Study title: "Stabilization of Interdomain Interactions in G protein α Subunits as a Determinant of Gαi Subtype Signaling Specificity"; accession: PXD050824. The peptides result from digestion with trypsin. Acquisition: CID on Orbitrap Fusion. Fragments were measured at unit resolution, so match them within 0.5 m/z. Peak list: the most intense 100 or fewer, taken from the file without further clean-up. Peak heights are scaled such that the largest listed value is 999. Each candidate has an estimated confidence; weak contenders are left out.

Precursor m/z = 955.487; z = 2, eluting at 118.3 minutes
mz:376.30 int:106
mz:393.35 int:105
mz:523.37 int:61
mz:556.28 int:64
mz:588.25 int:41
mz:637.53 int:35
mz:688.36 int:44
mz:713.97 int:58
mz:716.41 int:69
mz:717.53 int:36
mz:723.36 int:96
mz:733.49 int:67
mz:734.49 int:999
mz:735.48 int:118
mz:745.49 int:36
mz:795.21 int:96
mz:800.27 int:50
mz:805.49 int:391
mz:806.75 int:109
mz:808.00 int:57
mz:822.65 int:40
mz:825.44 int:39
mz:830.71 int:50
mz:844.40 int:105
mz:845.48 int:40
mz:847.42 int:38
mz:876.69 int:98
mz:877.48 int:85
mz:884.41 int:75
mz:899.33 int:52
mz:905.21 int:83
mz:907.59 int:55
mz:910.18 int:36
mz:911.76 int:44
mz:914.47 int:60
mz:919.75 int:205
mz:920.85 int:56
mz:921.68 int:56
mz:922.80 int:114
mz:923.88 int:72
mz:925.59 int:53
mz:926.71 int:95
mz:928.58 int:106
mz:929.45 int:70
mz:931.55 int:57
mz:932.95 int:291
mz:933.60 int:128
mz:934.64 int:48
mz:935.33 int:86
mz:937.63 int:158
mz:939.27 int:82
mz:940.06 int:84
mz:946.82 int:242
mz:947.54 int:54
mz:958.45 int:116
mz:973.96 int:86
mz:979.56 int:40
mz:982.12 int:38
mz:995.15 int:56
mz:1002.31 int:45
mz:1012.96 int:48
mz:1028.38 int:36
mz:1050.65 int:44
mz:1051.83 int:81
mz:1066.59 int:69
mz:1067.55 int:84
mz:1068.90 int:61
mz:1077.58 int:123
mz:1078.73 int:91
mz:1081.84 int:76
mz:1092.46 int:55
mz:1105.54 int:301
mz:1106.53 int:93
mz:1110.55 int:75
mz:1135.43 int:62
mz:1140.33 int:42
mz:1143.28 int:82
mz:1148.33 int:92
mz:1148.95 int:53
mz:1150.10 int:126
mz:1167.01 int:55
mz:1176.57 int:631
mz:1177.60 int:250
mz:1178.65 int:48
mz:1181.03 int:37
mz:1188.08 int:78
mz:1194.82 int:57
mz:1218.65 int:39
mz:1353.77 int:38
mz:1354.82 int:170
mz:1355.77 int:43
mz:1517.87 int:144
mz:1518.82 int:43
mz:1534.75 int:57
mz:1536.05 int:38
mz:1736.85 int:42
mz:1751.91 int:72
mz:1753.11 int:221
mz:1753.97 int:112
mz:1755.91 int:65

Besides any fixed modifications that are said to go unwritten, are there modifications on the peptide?
Yes. To report: a TMT 6/10/11-plex tag on the N-terminus, carbamidomethylation on C3 and a TMT 6/10/11-plex tag on K11.

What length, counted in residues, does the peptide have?
The peptide is 11 residues long.

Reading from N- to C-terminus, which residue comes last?
Residue: lysine (K).

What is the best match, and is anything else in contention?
{"(+229.16)-YYC(+57.02)QNFAPNFK(+229.16)": 0.99}

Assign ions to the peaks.
376.30: y1, 393.35: b1, 523.37: y2, 556.28: b2, 637.53: y3, 688.36: a3, 716.41: b3, 734.49: y4, 735.48: y4 M+1, 805.49: y5, 844.40: b4, 845.48: b4 M+1, 946.82: precursor-H2O^2+, 958.45: b5, 1066.59: y7, 1077.58: a6, 1105.54: b6, 1106.53: b6 M+1, 1176.57: b7, 1177.60: b7 M+1, 1194.82: y8, 1354.82: y9, 1355.77: y9 M+1, 1517.87: y10, 1518.82: y10 M+1, 1534.75: b10

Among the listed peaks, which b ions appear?
b1, b2, b3, b4, b5, b6, b7 and b10.

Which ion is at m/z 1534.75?
The ion observed at m/z 1534.75 is b10. It represents the first 10 residues (YYCQNFAPNF), charge 1+.

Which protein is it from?
Nucleus accumbens-associated protein 1 (NACC1, Q96RE7), residues 442 to 452.